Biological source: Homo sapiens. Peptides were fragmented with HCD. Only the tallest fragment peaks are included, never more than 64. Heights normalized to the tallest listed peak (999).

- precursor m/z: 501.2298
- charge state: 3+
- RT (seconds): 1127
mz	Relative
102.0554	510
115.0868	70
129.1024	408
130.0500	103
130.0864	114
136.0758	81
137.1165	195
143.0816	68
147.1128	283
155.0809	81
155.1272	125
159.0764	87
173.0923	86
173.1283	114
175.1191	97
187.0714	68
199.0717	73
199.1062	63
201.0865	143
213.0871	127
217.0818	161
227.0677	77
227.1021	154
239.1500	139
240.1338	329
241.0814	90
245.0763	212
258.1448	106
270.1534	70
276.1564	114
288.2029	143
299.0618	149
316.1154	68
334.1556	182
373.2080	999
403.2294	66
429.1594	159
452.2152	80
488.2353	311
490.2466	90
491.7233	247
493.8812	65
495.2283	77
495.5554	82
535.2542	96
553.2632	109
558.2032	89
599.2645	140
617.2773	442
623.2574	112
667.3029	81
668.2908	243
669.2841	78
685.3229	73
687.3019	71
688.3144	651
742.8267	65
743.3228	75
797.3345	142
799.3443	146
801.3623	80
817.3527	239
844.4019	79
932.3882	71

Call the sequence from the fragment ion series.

The precursor has m/z 501.2298 and charge 3+, which gives a neutral mass of 1500.668 Da.

The y series is read from the C-terminus and starts from water plus a proton (19.018):
y1 147.1128: +128.0950 = K
y2 276.1564: +129.0436 = E
y3 373.2080: +97.0516 = P
y4 488.2353: +115.0273 = D
y5 617.2773: +129.0420 = E
y6 688.3144: +71.0371 = A
y7 817.3527: +129.0383 = E
y8 932.3882: +115.0355 = D
Remainder from the last y ion to MH+: 569.29 = residues not identified by this step

Together the steps give <569.29>DEAEDPEK, with each open stretch written as its mass.

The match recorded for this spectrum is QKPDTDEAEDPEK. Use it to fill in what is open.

The gap of 569.29 is QKPDT, calculated 569.281.
Whole peptide: calculated 1500.658 Da, measured 1500.668.

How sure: 99%
Labelled peaks: 147.1128 is y1; 276.1564 is y2; 373.2080 is y3; 488.2353 is y4; 617.2773 is y5; 688.3144 is y6; 817.3527 is y7; 932.3882 is y8; 623.2574 is y11^2+; 687.3019 is y12^2+; 685.3229 is b6; 129.1024 is y1-H2O; 130.0864 is y1-NH3; 258.1448 is y2-H2O; 599.2645 is y5-H2O; 799.3443 is y7-H2O; 239.1500 is b2-H2O; 240.1338 is b2-NH3; 452.2152 is b4-NH3; 553.2632 is b5-NH3; 667.3029 is b6-H2O; 668.2908 is b6-NH3; 334.1556 is b6-H2O^2+; 797.3345 is b7-NH3; 669.2841 is b12-H2O^2+; 495.2283 is precursor-H2O^3+; 495.5554 is precursor-NH3^3+; 173.0923 is EA-CO internal; 199.0717 is DT-H2O internal; 199.1062 is PE-CO internal; 201.0865 is EA internal; 213.0871 is PD internal; 217.0818 is DT internal; 227.0677 is DE-H2O internal; 227.1021 is PE internal; 245.0763 is DE internal; 316.1154 is DEA internal; 429.1594 is PDTD internal; 558.2032 is PDTDE internal; 102.0554 is Imm-E